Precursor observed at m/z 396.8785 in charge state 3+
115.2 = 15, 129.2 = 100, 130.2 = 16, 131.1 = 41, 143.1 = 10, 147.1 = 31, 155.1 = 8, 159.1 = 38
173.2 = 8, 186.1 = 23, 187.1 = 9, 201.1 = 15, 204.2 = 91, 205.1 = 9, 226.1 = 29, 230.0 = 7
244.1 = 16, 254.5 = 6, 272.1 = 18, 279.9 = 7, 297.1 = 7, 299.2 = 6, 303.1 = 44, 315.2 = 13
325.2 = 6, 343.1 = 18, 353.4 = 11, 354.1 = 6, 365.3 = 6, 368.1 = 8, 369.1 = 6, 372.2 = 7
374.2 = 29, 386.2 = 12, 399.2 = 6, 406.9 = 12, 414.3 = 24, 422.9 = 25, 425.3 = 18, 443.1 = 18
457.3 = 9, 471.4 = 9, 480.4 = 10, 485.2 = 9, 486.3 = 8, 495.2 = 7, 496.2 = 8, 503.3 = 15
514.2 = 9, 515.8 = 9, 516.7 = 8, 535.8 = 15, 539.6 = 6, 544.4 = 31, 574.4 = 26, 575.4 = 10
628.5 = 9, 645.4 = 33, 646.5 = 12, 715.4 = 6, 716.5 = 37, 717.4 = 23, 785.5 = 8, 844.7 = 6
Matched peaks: {"147.1": "y1+", "204.2": "y2+", "303.1": "y3+", "374.2": "y4+", "503.3": "y5+", "574.4": "y6+", "645.4": "y7+", "716.5": "y8+", "422.9": "y9++", "480.4": "y10++", "515.8": "y11++", "544.4": "y12++", "159.1": "b2+", "230.0": "b3+", "129.2": "y1-H2O+", "471.4": "y10-H2O++", "299.2": "b7-H2O++", "399.2": "b9-H2O++", "131.1": "a2+", "575.4": "y6+ 13C", "646.5": "y7+ 13C"}
First choice: TGADKAAAEAVGK
Chance of being right: 99%
Modifications: none
Calculated monoisotopic mass: 1187.6146 Da
Mass error: -0.8 ppm
Intensity explained: 55%
Protein's organism: Methylorubrum extorquens

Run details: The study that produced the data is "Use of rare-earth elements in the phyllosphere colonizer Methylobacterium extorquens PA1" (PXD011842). The analysed material came from Methylorubrum extorquens PA1. Experimental condition: strain: PA1; material: bacterial cells. Protease used: trypsin. Spectra from Orbitrap Fusion, fragmentation method HCD. Fragment masses are of low resolution, good to about 0.5 m/z.